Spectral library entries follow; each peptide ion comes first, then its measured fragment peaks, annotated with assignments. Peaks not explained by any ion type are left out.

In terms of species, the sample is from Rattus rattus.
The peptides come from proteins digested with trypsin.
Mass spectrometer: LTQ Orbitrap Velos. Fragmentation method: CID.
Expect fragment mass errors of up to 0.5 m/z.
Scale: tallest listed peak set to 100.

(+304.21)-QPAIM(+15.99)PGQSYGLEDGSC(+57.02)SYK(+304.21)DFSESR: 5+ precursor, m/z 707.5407
peak 433.37 100 <b1>
peak 434.34 14 <b1 iso1>
peak 478.27 13 <y4>
peak 587.11 11 <y7++>
peak 601.42 29 <b3>
peak 657.88 13 <y14+++>
peak 668.59 12 <y8++>
peak 714.52 22 <b4>
peak 715.56 10 <b4 iso1>
peak 740.44 12 <y6>
peak 861.57 36 <b5>
peak 862.57 17 <b5 iso1>
peak 892.03 95 <y21+++>
peak 921.74 55 <y13++>
peak 941.02 27 <y22+++>
peak 986.23 33 <y14++>
ID confidence: secure